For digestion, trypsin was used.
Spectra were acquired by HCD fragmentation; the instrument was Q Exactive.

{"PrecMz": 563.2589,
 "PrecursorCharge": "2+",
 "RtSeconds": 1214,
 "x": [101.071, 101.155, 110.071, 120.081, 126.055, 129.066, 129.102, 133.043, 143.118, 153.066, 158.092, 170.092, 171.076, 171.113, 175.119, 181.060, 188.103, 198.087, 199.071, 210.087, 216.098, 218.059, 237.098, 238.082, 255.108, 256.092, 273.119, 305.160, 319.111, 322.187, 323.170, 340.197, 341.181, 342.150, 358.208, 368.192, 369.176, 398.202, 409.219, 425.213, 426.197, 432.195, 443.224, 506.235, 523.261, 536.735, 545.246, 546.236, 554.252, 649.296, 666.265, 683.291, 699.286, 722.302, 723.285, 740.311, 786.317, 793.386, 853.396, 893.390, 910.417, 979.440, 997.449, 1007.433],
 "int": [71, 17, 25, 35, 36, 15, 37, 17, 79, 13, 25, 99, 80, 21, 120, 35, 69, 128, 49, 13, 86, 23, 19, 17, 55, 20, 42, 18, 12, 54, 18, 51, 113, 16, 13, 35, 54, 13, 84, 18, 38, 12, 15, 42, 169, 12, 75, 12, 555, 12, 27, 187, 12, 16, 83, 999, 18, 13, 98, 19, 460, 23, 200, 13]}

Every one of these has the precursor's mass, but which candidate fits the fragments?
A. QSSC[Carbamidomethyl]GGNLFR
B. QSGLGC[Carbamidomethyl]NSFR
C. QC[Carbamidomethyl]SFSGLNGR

Option B. b and y ions matched: 5 for A, 13 for B and 2 for C.

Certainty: 0.99
Assigned peaks: 175.119 (y1) | 322.187 (y2) | 409.219 (y3) | 523.261 (y4) | 683.291 (y5) | 342.150 (y5²⁺) | 740.311 (y6) | 853.396 (y7) | 910.417 (y8) | 997.449 (y9) | 216.098 (b2) | 273.119 (b3) | 443.224 (b5) | 158.092 (y1-NH3) | 305.160 (y2-NH3) | 506.235 (y4-NH3) | 666.265 (y5-NH3) | 722.302 (y6-H2O) | 723.285 (y6-NH3) | 893.390 (y8-NH3) | 979.440 (y9-H2O) | 198.087 (b2-H2O) | 199.071 (b2-NH3) | 255.108 (b3-H2O) | 256.092 (b3-NH3) | 368.192 (b4-H2O) | 369.176 (b4-NH3) | 425.213 (b5-H2O) | 426.197 (b5-NH3) | 699.286 (b7-H2O) | 786.317 (b8-H2O) | 101.071 (a1) | 188.103 (a2) | 554.252 (precursor-H2O²⁺) | 143.118 (internal GL-CO) | 171.113 (internal GL) | 218.059 (internal GC[Carbamidomethyl]) | 120.081 (immonium F) | 133.043 (immonium C(cam))